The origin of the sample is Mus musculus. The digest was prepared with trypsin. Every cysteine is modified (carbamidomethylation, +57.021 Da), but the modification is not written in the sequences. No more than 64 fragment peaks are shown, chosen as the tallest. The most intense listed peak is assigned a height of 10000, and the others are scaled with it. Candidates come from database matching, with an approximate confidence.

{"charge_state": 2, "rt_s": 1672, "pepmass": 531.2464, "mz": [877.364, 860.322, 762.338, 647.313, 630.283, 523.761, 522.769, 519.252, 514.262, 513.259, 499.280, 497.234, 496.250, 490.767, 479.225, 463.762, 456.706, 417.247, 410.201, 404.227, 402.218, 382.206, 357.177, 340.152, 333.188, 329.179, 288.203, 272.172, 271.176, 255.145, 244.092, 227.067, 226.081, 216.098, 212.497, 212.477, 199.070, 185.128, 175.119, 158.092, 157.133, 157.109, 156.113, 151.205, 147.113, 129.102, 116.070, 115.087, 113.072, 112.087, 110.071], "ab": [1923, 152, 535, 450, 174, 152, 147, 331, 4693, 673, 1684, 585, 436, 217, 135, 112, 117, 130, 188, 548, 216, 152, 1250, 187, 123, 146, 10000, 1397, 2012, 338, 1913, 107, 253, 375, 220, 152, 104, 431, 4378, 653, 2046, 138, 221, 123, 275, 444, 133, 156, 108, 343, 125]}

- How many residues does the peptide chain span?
  10 amino acid residues.

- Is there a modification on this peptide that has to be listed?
  No modifications to list.

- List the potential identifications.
  ALDDQDAGTR
Match confidence: 0.99
Other possibilities: none

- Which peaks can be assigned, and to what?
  [(112.087, "imm(R-NH3)"), (157.109, "y1-H2O"), (157.133, "a2"), (158.092, "y1-NH3"), (175.119, "y1"), (185.128, "b2"), (244.092, "internal DAG"), (333.188, "y3"), (404.227, "y4"), (519.252, "y5"), (630.283, "y6-NH3"), (647.313, "y6"), (762.338, "y7"), (877.364, "y8")]

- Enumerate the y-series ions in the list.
  y1, y3, y4, y5, y6, y7 and y8.